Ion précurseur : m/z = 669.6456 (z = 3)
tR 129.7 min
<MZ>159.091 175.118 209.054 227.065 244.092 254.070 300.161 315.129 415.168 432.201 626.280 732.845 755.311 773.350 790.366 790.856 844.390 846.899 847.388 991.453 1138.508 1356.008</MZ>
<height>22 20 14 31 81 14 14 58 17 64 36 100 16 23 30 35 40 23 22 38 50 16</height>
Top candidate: DQALDPTQFFAFGHPC(+57.02)R
Estimated confidence: confident
PTMs: carbamidomethylation on C16; Elemental formula: C90H127N25O26S; Explained intensity: 67%; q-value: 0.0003
Ion assignments: 175.118 is y1; 227.065 is b2-NH3; 244.092 is b2; 315.129 is b3; 432.201 is y3; 626.280 is y5; 732.845 is y12²⁺; 773.350 is y6; 844.390 is y7; 846.899 is y14²⁺; 991.453 is y8

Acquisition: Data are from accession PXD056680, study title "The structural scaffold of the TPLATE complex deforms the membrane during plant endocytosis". This sample is of Arabidopsis thaliana origin. Enzyme used for proteolysis: trypsin.